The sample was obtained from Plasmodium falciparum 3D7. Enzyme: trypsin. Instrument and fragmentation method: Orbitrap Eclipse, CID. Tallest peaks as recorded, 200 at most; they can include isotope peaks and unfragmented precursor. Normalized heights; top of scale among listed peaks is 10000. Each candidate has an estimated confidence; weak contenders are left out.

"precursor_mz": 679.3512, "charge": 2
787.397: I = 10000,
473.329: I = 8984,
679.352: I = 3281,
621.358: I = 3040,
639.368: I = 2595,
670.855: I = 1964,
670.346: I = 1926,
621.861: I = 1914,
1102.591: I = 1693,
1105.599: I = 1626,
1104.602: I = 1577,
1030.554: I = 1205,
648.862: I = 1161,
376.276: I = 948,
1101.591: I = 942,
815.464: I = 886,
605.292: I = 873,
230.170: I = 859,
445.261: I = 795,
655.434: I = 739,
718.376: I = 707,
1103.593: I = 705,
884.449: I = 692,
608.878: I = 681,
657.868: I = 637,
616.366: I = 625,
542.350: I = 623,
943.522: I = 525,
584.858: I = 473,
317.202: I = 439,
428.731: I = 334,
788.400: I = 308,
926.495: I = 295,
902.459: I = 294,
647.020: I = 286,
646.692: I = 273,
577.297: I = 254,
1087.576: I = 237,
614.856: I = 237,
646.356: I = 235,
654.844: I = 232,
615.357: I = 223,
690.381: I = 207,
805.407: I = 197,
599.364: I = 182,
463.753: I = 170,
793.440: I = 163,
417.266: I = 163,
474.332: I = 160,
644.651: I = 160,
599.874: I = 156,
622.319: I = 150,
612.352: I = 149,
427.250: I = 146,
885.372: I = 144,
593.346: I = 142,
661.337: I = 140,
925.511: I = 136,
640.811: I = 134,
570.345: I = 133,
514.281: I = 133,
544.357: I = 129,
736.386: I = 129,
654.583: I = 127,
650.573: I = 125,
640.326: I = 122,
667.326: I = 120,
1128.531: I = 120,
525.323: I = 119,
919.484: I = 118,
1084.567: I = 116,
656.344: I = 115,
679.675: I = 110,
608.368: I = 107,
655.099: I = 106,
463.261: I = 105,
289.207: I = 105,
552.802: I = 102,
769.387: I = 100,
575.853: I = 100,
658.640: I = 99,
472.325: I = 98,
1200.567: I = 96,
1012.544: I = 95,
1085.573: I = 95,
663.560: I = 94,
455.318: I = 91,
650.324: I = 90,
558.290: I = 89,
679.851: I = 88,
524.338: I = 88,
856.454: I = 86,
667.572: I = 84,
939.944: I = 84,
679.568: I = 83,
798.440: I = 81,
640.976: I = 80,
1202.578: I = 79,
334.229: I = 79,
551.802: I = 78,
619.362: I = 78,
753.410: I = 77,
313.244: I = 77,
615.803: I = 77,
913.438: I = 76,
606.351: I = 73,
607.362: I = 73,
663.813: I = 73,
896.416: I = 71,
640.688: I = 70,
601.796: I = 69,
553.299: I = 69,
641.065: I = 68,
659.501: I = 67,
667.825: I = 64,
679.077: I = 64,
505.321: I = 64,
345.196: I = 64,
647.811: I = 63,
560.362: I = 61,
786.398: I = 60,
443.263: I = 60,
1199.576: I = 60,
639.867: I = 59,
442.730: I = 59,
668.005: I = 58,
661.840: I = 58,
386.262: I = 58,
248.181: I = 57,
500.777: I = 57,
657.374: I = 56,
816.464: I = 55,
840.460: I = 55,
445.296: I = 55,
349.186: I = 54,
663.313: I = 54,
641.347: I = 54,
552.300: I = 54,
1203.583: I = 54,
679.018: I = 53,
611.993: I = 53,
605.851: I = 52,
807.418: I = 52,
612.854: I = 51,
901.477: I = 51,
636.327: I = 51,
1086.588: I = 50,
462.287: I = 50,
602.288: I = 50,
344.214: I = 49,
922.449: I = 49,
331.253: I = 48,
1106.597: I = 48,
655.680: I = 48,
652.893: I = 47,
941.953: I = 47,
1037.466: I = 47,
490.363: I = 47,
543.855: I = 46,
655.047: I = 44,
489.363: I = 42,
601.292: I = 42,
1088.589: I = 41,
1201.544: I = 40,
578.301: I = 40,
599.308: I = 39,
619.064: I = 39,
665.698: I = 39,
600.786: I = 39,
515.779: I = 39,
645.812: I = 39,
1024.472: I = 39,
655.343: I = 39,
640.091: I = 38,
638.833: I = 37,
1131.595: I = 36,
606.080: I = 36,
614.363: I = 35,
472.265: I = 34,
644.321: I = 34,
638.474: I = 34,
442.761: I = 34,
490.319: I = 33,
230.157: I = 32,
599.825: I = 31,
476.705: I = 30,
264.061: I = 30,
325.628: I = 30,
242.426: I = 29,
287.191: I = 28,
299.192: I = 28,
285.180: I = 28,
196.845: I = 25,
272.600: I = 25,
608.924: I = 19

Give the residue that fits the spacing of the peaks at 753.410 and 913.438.
The residue matching the gap of 160.028 is cysteine (C) with carbamidomethylation, residue mass 160.031.

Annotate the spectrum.
y1 at 376.276; y2 at 473.329; y3 at 640.326; y4 at 753.410; y5 at 913.438; b1 at 317.202; b2 at 445.261; b3 at 605.292; b4 at 718.376; b5 at 885.372; y2-18 at 455.318; y3-98 at 542.350; y3-18 at 622.319; y4-98 at 655.434; y4-17 at 736.386; y5-98 at 815.464; y5-17 at 896.416; y6-98 at 943.522; y6-17 at 1024.472; y6-98(2+) at 472.265; b2-18 at 427.250; b5-98 at 787.397; b6-98 at 884.449; a1 at 289.207; a2 at 417.266; a3 at 577.297; a4 at 690.381; precursor-18(2+) at 670.346; precursor(2+) at 679.352; tag ion at 230.170; y2 M+1 at 474.332; a3 M+1 at 578.301; precursor(2+) M+1 at 679.851; b5-98 M+1 at 788.400; y5-98 M+1 at 816.464

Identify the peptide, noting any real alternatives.
1. (tmt)-SQC(cam)LS(ph)PK(tmt)	0.99

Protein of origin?
RNA-binding protein, putative (PF3D7_0728900, C0H4P9), residues 431 to 437.